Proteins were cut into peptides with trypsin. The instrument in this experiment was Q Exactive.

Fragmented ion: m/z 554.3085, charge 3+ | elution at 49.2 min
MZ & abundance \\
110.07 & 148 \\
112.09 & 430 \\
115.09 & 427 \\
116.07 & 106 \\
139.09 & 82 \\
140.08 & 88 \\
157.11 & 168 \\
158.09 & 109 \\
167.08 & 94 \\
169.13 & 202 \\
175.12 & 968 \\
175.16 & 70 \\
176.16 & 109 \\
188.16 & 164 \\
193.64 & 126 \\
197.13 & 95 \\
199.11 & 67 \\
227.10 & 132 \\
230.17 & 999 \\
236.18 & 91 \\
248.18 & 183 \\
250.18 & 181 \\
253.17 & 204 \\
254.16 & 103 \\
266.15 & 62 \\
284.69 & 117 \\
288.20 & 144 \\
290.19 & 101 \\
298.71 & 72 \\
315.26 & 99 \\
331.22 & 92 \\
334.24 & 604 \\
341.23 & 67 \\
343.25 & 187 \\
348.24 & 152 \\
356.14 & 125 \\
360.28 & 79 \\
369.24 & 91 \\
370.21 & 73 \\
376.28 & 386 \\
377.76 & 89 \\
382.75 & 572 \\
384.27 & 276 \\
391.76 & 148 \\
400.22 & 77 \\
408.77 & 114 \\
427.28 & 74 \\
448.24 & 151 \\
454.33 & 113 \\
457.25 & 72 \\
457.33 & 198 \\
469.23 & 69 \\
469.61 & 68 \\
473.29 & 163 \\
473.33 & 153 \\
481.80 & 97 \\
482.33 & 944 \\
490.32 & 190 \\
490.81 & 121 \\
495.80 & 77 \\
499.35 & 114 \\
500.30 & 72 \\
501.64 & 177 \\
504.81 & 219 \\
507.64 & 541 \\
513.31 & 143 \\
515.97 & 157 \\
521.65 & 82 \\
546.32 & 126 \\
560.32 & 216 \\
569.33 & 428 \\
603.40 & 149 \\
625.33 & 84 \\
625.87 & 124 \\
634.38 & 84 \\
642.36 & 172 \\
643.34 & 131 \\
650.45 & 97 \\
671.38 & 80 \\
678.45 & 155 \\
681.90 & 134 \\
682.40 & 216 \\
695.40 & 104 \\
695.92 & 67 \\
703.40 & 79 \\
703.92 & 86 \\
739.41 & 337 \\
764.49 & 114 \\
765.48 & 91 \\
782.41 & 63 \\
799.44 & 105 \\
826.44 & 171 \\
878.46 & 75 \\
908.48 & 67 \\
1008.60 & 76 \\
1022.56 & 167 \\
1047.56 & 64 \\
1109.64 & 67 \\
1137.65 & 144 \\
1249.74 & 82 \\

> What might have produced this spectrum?
[TMT6plex]-LRPVS[Phospho]PEEIRR 0.99

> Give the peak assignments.
112.09 Imm-R-NH3; 157.11 y1-H2O; 158.09 y1-NH3; 175.12 y1; 230.17 cleaved tag; 250.18 b2++; 290.19 b3-NH3++; 298.71 b3++; 315.26 a1; 331.22 y2; 343.25 b1; 348.24 b4++; 356.14 int. PEE; 382.75 b5-H3PO4++; 400.22 y6++; 427.28 y3-NH3; 469.23 int. PEEI; 482.33 b2-NH3; 495.80 b7-H3PO4++; 499.35 b2; 521.65 prec-H3PO4+++; 560.32 b8-H3PO4++; 625.33 int. PEEIR; 678.45 b4-NH3; 764.49 b5-H3PO4; 782.41 y6-NH3; 799.44 y6

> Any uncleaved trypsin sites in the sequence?
n = 1; after R10.

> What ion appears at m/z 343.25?
mz=343.25; ion=b1; description=the first residue (L), charge 1+

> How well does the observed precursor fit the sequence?
Calculation gives m/z 554.3081, hence an error of +0.7 ppm.

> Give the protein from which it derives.
Protein spire homolog 1 (SPIRE1, Q08AE8), residues 383 to 393.